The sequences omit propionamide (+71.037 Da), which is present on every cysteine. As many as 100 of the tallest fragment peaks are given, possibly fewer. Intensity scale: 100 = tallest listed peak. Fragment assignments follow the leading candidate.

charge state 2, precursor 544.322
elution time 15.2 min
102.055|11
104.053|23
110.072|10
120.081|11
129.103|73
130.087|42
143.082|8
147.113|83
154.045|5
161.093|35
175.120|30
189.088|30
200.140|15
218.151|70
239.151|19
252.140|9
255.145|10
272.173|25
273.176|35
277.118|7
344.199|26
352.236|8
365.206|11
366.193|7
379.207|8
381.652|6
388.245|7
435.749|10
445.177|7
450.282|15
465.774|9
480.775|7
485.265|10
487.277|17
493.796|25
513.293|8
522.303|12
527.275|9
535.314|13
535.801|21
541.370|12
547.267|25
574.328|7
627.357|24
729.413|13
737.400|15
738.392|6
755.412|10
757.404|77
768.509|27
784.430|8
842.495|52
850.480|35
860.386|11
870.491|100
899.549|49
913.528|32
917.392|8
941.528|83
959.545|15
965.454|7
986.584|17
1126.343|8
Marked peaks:
  104.053 Imm-M
  129.103 y1-H2O
  130.087 y1-NH3
  147.113 y1
  161.093 a2
  189.088 b2
  200.140 y2-H2O
  218.151 y2
  379.207 b7^2
  435.749 b8^2
  450.282 y8^2
  493.796 y9^2
  535.314 p-H2O^2
  541.370 y5
  547.267 b5
  729.413 a7
  757.404 b7
  768.509 y7
  842.495 a8
  870.491 b8
  899.549 y8
  913.528 a9
  941.528 b9
  986.584 y9
Proposed sequence: TSMARPLIAK (near certain)
Modifications: none; Calculated mass: 1086.6219 Da; Explained intensity: 65%; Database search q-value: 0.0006; Specificity: one end was not made by the enzyme

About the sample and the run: The biological source of the sample is Desulfofundulus sp. TPOSR. Cell pellets sonicated in Tris-HCl, reduced (DTT), denatured (urea), alkylated (acrylamide), protein aggregation capture on magnetic beads, trypsin digestion, C8 cleanup; nanoLC C18 50 min gradient, Orbitrap Exploris 480 MS/MS, label-free quantification. The sample: strain: TPOSR (DSM 110707); genome: GCF_011393055.1; material: cells; treatment: lactate (20 mM) as electron donor; time: mid-exponential phase. Proteolysis was carried out with trypsin. Fragmentation was carried out by HCD, with Orbitrap Exploris 480 as the instrument.